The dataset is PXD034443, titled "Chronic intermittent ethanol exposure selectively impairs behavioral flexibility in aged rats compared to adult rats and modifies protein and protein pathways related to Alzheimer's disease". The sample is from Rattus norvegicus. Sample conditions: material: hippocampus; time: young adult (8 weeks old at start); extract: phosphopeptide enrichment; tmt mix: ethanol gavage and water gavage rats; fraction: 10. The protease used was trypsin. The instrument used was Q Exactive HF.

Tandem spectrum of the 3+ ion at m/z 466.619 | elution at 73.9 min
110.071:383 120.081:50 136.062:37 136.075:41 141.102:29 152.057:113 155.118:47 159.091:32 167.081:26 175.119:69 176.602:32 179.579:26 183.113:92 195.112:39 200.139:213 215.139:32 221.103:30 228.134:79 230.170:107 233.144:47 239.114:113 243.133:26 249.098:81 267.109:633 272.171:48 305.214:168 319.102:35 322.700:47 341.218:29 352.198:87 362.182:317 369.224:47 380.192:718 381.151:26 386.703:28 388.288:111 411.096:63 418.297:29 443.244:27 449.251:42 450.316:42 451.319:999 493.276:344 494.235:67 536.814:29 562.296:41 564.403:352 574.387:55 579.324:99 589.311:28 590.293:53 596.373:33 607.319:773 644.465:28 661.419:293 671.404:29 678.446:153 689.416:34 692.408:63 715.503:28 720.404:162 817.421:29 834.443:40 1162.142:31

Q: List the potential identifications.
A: HEIININLK(+304.21) (confidence 99%)

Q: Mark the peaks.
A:
110.071 Imm-H
200.139 int(IN-CO)
215.139 int(EI-CO)
228.134 int(IN)
239.114 a2
243.133 int(EI)
249.098 b2-H2O
267.109 b2
305.214 cleaved tag
341.218 int(IIN)
352.198 a3
362.182 b3-H2O
380.192 b3
451.319 y1
493.276 b4
564.403 y2
579.324 a5
589.311 b5-H2O
590.293 b5-NH3
607.319 b5
661.419 y3-NH3
678.446 y3
692.408 a6
720.404 b6
817.421 b7-NH3
834.443 b7